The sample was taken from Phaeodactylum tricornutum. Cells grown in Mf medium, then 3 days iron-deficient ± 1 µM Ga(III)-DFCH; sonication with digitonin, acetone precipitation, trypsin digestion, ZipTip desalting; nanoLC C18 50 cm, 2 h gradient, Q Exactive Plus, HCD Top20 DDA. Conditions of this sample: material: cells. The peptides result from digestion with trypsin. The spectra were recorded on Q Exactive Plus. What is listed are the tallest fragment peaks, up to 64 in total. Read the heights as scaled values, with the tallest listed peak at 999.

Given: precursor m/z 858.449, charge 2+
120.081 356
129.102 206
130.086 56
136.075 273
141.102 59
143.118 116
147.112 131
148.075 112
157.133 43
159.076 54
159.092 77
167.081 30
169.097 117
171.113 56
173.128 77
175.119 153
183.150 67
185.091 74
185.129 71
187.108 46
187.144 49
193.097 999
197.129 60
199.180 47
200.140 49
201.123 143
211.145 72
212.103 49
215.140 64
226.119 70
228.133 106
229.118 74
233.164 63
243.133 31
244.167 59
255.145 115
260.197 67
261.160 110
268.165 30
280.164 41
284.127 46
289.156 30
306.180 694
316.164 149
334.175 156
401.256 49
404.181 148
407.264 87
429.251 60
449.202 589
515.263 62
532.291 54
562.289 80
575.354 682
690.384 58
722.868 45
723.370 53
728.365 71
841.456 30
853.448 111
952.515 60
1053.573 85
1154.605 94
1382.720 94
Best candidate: [Carbamidomethyl]-YLDITTVYDPAFLK
Reliability: favoured, 70%
Fragment assignments:
120.081 356 immonium F
129.102 206 y1-H2O
130.086 56 y1-NH3
136.075 273 immonium Y
141.102 59 int PA-CO
143.118 116 ?
147.112 131 y1
148.075 112 ?
157.133 43 ?
159.076 54 ?
159.092 77 ?
167.081 30 ?
169.097 117 int PA
171.113 56 ?
173.128 77 int TV-CO
175.119 153 ?
183.150 67 ?
185.091 74 ?
185.129 71 ?
187.108 46 ?
187.144 49 int IT-CO
193.097 999 a1
197.129 60 int IT-H2O
199.180 47 ?
200.140 49 ?
201.123 143 int TV
211.145 72 ?
212.103 49 ?
215.140 64 int IT
226.119 70 ?
228.133 106 ?
229.118 74 int LD
233.164 63 int FL-CO
243.133 31 ?
244.167 59 ?
255.145 115 ?
260.197 67 y2
261.160 110 int FL
268.165 30 ?
280.164 41 ?
284.127 46 int DPA
289.156 30 ?
306.180 694 a2
316.164 149 b2-H2O
334.175 156 b2
401.256 49 ?
404.181 148 ?
407.264 87 y3
429.251 60 int PAFL
449.202 589 b3
515.263 62 ?
532.291 54 ?
562.289 80 b4
575.354 682 y5
690.384 58 y6
722.868 45 ?
723.370 53 ?
728.365 71 ?
841.456 30 ?
853.448 111 y7
952.515 60 y8
1053.573 85 y9
1154.605 94 y10
1382.720 94 y12